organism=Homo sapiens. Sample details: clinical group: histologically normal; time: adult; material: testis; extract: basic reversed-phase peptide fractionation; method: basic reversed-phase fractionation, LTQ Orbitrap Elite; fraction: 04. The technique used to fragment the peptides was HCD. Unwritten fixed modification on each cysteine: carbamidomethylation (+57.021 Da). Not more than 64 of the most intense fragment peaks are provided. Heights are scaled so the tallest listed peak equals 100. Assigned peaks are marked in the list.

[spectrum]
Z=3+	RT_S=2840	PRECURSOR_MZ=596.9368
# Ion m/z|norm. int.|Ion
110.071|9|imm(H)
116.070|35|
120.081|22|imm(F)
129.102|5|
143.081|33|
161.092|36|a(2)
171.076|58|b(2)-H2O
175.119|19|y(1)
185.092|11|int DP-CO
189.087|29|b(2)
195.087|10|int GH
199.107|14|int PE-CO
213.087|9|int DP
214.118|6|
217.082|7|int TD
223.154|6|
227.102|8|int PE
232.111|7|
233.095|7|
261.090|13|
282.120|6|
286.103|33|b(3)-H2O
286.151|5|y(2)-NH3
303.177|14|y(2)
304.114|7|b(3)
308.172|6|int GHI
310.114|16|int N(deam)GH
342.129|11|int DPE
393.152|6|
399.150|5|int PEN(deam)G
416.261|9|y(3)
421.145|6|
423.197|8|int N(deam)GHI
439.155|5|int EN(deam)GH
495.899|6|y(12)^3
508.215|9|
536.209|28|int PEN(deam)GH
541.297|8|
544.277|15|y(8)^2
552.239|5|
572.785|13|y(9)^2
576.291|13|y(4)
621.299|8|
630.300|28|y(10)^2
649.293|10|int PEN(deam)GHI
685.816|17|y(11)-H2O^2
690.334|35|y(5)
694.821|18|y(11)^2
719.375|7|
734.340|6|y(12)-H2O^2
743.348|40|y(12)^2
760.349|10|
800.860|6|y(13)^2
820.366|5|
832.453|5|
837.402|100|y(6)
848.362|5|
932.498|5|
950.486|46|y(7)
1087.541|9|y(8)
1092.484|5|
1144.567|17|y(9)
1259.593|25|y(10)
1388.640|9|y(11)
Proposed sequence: STDPEN(deam)GHIFNCIQR
Reliability: 0.99
Mods: deamidation on N6; Theoretical neutral mass: 1787.7897 Da; Error: -0.6 ppm; Bonds covered: 13 of 14; Protein match: Glutathione S-transferase 3, mitochondrial (MGST3, O14880); Observed mass: 1787.789 Da